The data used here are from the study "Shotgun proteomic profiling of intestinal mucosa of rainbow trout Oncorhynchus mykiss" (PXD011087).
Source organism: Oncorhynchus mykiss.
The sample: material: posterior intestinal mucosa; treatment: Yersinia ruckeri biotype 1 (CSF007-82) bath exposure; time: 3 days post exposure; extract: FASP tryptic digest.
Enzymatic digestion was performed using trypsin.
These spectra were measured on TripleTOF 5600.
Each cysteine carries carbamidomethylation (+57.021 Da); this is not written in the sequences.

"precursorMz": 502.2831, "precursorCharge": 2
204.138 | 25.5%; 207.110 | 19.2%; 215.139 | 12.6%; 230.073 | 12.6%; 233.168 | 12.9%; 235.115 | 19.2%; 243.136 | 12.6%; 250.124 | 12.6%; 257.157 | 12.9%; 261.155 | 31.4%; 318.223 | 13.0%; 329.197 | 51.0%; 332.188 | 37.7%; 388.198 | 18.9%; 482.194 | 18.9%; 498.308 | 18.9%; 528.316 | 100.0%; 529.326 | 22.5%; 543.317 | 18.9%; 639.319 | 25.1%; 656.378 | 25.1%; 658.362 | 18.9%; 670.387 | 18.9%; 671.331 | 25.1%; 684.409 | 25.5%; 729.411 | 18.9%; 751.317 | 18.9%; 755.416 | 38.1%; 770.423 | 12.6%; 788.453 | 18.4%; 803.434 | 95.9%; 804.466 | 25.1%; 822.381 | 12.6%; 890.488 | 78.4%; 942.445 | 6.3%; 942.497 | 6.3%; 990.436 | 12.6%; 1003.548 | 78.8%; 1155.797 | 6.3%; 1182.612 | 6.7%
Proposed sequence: ISFQPVAGGK (confidence 0.99)
Chemical formula: C46H74N12O13
Theoretical neutral mass: 1002.5498 Da
Matched intensity: 38%
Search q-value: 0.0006
Order not fixed by the main ion series: P5-V6, G9-K10
Identified fragments:
* 204.138 = y2
* 261.155 = y3
* 332.188 = y4
* 528.316 = y6
* 656.378 = y7
* 803.434 = y8
* 890.488 = y9